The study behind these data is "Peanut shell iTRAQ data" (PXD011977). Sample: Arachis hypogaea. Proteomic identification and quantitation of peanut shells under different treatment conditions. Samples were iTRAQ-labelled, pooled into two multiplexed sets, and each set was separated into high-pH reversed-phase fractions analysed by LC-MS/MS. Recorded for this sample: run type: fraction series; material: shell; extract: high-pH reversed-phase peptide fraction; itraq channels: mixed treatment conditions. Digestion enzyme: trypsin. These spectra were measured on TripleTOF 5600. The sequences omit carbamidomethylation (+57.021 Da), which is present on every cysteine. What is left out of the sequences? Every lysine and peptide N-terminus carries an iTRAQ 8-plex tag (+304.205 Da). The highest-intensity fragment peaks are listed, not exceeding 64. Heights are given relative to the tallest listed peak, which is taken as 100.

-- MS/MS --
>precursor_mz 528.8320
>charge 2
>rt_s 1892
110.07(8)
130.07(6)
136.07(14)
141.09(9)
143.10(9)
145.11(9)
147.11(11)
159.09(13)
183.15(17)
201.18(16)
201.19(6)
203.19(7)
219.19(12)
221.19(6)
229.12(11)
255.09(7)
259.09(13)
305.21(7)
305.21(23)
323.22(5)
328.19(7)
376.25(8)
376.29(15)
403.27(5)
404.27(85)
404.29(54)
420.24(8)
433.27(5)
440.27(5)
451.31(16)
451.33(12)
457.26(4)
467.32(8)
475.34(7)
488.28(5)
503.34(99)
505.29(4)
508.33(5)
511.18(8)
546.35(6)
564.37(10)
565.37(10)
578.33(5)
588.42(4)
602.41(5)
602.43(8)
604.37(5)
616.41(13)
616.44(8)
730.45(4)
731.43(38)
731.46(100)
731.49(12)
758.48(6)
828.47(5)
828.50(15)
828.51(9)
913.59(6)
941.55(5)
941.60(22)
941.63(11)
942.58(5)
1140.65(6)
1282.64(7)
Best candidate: VVIDPIP
ID confidence: fairly high, 90%
PTMs: only the fixed ones; Elemental formula: C43[13C]7H85N10[15N]O13; Calculated monoisotopic mass: 1055.6534 Da; Mass error: -3.7 ppm; Matched intensity: 40%; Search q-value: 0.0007; Neutral mass: 1055.649 Da; Order not fixed by the main ion series: none
Ions assigned:
- 305.21: cleaved tag
- 376.29: a1
- 404.27: b1
- 503.34: b2
- 616.44: b3
- 731.46: b4
- 828.51: b5
- 941.60: b6